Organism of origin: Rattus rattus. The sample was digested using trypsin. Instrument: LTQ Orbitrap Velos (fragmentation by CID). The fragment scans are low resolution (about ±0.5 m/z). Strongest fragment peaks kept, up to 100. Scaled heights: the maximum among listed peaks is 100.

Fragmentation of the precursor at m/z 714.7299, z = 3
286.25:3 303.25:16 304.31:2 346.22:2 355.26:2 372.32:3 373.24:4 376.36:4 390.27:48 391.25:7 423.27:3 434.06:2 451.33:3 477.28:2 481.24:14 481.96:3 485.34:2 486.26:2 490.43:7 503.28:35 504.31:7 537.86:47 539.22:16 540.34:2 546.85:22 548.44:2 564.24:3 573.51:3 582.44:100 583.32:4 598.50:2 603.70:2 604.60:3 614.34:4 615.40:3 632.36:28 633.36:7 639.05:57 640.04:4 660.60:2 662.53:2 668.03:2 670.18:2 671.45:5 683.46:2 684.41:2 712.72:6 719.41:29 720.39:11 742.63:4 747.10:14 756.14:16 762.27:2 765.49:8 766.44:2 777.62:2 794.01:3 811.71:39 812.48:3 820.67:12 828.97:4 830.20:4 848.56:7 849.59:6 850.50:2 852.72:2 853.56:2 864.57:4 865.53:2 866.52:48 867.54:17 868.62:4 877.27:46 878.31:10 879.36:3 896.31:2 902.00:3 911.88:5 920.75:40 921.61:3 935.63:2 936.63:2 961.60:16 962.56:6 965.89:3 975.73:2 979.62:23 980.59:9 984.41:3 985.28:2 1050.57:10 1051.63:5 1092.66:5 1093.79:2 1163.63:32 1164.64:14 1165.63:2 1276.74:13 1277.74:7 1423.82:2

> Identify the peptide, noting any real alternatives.
(itraq8)-AYPELTLAIFSEISQR
Assignment confidence: 99%

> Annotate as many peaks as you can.
y2 303.25
y3-H2O 372.32
y3-NH3 373.24
b1 376.36
y3 390.27
y3 13C 391.25
y8-H2O^2+ 481.24
y4-NH3 486.26
y4 503.28
y4 13C 504.31
b2 539.22
b2 13C 540.34
b7^2+ 546.85
y10^2+ or b8^2+ 582.44
y5-H2O 614.34
y5 632.36
y5 13C 633.36
b9^2+ 639.05
y6 719.41
y6 13C 720.39
b11-H2O^2+ 747.10
b11^2+ 756.14
b4 765.49
b4 13C 766.44
b12-H2O^2+ 811.71
b12^2+ 820.67
y7 866.52
y7 13C 867.54
b13^2+ 877.27
b14^2+ 920.75
b6-H2O 961.60
y8 or b6 979.62
y9 1050.57
y9 13C 1051.63
b7 1092.66
b7 13C 1093.79
y10 1163.63
y10 13C 1164.64
b9 1276.74
b9 13C 1277.74
b10 1423.82

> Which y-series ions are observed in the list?
y2, y3, y4, y5, y6, y7, y9 and y10.

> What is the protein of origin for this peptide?
FRY like transcription coactivator (Fryl, D3ZQY4, Rattus norvegicus), residues 1391 to 1406.

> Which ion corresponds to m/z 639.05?
m/z 639.05, ion b9^2+, the first 9 residues (AYPELTLAI), charge 2+.